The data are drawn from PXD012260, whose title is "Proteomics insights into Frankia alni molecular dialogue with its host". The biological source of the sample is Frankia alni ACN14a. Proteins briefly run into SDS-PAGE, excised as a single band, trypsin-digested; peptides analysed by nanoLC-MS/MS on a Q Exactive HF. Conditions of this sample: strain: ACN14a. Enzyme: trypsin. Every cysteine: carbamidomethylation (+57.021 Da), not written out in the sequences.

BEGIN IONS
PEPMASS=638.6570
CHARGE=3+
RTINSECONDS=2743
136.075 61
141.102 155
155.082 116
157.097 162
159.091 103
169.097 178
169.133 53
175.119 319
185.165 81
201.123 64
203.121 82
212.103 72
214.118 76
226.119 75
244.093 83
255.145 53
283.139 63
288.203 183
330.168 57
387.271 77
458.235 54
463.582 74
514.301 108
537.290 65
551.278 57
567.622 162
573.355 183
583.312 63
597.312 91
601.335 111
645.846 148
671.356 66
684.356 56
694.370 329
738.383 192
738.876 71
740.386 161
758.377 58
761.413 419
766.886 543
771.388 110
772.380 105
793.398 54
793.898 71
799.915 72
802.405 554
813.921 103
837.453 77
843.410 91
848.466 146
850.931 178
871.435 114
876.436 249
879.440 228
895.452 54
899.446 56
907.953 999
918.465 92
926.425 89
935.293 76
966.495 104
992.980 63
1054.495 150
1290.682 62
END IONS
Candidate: VGGPAGTRDQVDGMWVLR
Match probability: 99%
Next best: none
Modifications: none
Formula: C82H132N26O25S
Monoisotopic mass: 1912.9578 Da
Error: -4.5 ppm
Share of listed intensity explained: 60%
Bonds covered: 11 of 17
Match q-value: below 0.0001
Organism: Frankia alni
Annotated peaks:
175.119	y1 +R
288.203	y2 +L
387.271	y3 +V
573.355	y4 +W
761.413	y6 +GM
876.436	y7 +D
766.886	y13^2+
802.405	y14^2+ +A
850.931	y15^2+ +P
567.622	y15^3+
879.440	y16^2+ +G
907.953	y17^2+ +G
157.097	b2 +VG
214.118	b3 +G
758.377	y13-17^2+
793.898	y14-17^2+
899.446	y17-17^2+
793.398	b9-18
141.102	PA-28 internal
155.082	GP internal
169.097	PA internal
212.103	GGP internal
226.119	GPA internal
244.093	DQ internal
283.139	GGPA internal
159.091	imm W